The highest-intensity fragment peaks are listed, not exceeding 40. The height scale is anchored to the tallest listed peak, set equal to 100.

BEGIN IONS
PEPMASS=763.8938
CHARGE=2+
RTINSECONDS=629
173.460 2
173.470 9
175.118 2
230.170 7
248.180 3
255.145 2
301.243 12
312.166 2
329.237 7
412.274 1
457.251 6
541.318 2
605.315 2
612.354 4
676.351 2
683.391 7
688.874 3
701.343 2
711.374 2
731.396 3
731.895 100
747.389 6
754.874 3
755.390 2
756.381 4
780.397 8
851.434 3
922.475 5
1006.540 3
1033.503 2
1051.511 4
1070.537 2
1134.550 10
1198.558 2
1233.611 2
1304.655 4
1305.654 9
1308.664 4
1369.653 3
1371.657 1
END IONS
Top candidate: (+229.16)-VM(+15.99)EAAPPEQGPR
Assignment confidence: confident, 99%
Next best: none
Modifications: a TMT 6/10/11-plex tag on the N-terminus and oxidation on M2 | Elemental formula: C62[13C]4H108N17[15N]O21S | Theoretical neutral mass: 1525.7762 Da | Precursor mass error: -2.0 ppm | Bonds covered: 7 of 11 | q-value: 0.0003 | Source protein: Serine/threonine-protein phosphatase 2A activator (CTHT_0042360, G0SAI0) | Location: 149-160 | Precursor neutral mass: 1525.773 Da
Assigned peaks: 731.895: precursor-CH4SO^2, 301.243: a1, 1134.550: y11-CH4SO, 780.397: y7, 230.170: cleaved tag, 329.237: b1, 683.391: b5-CH4SO, 457.251: y4, 747.389: b5, 922.475: y9, 612.354: b4-CH4SO, 1051.511: y10, 851.434: y8, 1006.540: b8-CH4SO, 312.166: y3-NH3, 1033.503: y10-H2O, 676.351: b4, 1198.558: y11, 1070.537: b8, 255.145: y2-NH3, 541.318: b3-CH4SO, 605.315: b3, 175.118: y1, 412.274: b2-CH4SO

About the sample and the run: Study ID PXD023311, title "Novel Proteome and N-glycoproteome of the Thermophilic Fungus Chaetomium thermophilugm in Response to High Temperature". Organism: Thermochaetoides thermophila. The sample: strain: CGMCC 3.17990; material: mycelium; medium: CCM medium; time: 3 days growth; temperature: 30, 50 and 55 °C mixed in one TMT set; fraction: 4. Protein digestion was performed with trypsin. Mass spectrometer Q Exactive Plus, fragmentation HCD.